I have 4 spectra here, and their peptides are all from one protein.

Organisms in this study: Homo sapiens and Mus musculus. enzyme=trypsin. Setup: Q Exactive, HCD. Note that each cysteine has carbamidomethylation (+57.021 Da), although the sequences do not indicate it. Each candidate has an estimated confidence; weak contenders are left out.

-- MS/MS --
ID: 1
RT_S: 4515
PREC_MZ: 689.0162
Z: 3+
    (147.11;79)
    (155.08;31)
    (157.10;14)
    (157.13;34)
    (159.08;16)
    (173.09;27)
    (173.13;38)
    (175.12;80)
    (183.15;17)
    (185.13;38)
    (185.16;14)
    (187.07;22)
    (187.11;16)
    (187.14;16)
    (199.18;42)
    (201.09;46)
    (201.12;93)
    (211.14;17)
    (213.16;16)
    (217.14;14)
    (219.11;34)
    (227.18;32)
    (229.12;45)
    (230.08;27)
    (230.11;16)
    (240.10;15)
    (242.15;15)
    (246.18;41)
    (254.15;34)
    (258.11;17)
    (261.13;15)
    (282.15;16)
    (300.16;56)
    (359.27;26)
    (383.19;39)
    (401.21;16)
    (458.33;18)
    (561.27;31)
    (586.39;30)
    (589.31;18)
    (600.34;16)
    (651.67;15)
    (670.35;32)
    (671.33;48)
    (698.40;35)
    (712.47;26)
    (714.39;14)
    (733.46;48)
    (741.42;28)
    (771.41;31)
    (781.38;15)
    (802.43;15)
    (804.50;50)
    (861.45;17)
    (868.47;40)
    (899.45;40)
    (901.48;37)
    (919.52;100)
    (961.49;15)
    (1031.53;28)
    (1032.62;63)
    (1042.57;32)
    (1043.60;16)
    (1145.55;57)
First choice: EAVTSCQEQLDAFQVLVK (high, 99%)
Annotation: 147.11: y(1) | 173.09: a(2) | 201.09: b(2) | 246.18: y(2) | 282.15: b(3)-H2O | 300.16: b(3) | 359.27: y(3) | 383.19: b(4)-H2O | 401.21: b(4) | 458.33: y(4) | 586.39: y(5) | 733.46: y(6) | 804.50: y(7) | 919.52: y(8) | 1032.62: y(9)

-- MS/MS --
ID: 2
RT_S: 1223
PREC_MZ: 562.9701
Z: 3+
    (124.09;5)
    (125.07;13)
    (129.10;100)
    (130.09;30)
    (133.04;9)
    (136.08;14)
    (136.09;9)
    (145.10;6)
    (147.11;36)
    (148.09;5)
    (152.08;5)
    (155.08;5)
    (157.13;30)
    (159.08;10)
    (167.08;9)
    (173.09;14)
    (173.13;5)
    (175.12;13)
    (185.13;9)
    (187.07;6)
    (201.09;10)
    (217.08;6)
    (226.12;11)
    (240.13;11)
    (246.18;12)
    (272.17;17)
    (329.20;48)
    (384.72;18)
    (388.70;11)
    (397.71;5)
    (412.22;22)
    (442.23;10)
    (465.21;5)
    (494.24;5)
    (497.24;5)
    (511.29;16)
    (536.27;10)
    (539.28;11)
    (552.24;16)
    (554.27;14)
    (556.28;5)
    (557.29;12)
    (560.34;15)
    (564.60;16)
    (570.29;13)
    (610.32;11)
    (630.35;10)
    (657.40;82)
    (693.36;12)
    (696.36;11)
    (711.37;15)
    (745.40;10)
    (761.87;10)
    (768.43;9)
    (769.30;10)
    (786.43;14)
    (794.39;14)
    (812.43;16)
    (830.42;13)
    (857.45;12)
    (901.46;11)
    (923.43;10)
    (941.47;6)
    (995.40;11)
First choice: EGEKIATTAEPADKVK (high, 99%)
Annotation: 129.10: y(1)-H2O | 130.09: y(1)-NH3 | 147.11: y(1) | 159.08: a(2) | 187.07: b(2) | 246.18: y(2) | 329.20: y(6) 2+ | 384.72: y(7)-H2O 2+ | 412.22: internal-PADK | 442.23: b(9)-H2O 2+ | 539.28: b(5)-H2O | 557.29: b(5) | 560.34: y(5) | 610.32: b(6)-H2O | 657.40: y(6) | 711.37: b(7)-H2O | 768.43: y(7)-H2O | 786.43: y(7) | 830.42: b(8) | 901.46: b(9)

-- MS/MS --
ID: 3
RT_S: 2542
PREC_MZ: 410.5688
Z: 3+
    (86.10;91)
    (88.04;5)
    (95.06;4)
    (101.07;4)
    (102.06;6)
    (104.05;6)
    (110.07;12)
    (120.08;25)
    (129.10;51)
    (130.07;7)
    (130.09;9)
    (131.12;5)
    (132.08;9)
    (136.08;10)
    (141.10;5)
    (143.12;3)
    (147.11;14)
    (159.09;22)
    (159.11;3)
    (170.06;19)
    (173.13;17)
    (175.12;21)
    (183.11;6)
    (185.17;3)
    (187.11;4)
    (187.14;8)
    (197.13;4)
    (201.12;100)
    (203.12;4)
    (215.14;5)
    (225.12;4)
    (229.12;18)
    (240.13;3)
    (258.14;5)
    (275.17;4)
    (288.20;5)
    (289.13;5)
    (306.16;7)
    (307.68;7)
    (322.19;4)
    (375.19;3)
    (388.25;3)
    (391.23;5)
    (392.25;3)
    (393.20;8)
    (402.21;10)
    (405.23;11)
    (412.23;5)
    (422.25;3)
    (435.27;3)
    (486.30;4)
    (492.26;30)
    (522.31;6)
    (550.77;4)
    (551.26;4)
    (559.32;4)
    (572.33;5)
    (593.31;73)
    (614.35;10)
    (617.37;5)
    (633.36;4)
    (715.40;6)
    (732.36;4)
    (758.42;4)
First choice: WSLKTPEIQK (high, 99%)
Annotation: 86.10: imm. L/I | 101.07: imm. Q | 102.06: imm. E | 129.10: y(1)-H2O | 130.09: y(1)-NH3 | 147.11: y(1) | 159.09: imm. W | 258.14: y(2)-NH3 | 275.17: y(2) | 307.68: y(5) 2+ | 388.25: y(3) | 422.25: y(7) 2+ | 522.31: y(9) 2+ | 614.35: y(5) | 715.40: y(6)

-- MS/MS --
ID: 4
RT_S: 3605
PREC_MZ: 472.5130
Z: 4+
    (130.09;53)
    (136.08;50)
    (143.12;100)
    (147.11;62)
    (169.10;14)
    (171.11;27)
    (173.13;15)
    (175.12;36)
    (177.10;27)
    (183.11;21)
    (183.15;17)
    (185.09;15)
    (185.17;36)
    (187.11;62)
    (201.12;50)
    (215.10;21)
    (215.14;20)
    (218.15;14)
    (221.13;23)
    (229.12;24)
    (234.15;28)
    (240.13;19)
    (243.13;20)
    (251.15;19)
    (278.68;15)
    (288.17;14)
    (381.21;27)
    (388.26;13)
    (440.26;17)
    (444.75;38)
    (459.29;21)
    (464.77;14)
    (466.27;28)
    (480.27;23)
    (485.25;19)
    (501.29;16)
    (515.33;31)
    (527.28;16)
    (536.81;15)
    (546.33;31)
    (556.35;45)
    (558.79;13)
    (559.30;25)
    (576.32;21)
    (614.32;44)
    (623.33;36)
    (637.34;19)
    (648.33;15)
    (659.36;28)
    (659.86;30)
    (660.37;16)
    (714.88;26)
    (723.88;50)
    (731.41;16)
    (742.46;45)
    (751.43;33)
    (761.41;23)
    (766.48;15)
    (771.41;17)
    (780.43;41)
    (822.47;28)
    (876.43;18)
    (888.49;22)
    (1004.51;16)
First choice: LDVLESLIKDHKDFSK (high, 99%)
Annotation: 130.09: y(1)-NH3 | 147.11: y(1) | 201.12: a(2) | 229.12: b(2) | 234.15: y(2) | 381.21: y(3) | 559.30: y(9) 2+ | 659.36: y(11) 2+ | 659.86: y(11) 2+ iso1 | 714.88: y(12)-H2O 2+ | 723.88: y(12) 2+ | 771.41: y(13)-H2O 2+ | 780.43: y(13) 2+ | 876.43: y(7) | 1004.51: y(8)

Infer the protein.
Dystonin (DST, Q03001, Homo sapiens).